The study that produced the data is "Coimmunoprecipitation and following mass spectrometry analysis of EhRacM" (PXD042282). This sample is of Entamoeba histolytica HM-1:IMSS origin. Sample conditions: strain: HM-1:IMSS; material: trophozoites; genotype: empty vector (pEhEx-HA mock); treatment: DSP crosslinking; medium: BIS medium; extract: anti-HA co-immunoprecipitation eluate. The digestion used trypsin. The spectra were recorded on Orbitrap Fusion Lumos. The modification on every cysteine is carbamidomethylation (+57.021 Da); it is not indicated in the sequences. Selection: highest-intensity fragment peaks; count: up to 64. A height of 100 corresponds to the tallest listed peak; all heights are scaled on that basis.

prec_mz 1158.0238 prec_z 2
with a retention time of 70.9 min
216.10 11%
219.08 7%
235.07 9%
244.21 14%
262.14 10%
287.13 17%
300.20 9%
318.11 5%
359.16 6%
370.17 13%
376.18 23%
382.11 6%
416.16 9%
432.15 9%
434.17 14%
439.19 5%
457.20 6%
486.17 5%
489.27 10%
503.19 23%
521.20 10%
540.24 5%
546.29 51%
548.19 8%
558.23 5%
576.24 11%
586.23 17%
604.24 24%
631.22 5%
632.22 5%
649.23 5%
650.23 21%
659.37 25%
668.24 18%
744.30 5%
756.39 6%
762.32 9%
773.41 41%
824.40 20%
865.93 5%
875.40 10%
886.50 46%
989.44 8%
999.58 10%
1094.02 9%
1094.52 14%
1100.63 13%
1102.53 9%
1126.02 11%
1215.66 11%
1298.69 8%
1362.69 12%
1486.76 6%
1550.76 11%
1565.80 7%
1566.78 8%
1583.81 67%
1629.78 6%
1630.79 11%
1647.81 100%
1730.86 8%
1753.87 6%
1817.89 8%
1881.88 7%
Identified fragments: 216.10 is b3, 219.08 is internal SM, 235.07 is internal AM[Dioxidation], 262.14 is y2, 287.13 is b4, 359.16 is y3-NH3, 376.18 is y3, 382.11 is internal M[Dioxidation]SM, 432.15 is b5-H2O, 489.27 is y4, 546.29 is y5, 548.19 is internal PGMM[Oxidation]D, 649.23 is internal PGMM[Oxidation]DT, 650.23 is b7-H2O, 659.37 is y6, 668.24 is b7, 756.39 is y7-NH3, 773.41 is y7, 824.40 is y15^2, 886.50 is y8, 999.58 is y9, 1100.63 is y10, 1126.02 is precursor-CH4SO^2, 1215.66 is y11, 1298.69 is y12-CH4SO, 1362.69 is y12, 1486.76 is y14-CH4SO, 1550.76 is y14, 1583.81 is y15-CH4SO, 1630.79 is y15-NH3, 1647.81 is y15
Putative peptide: SGAAM[Dioxidation]SMPGMM[Oxidation]DTILNLGLNDK 0.75; SGAAMSM[Dioxidation]PGMM[Oxidation]DTILNLGLNDK 0.15
These differ only in where the modification sits.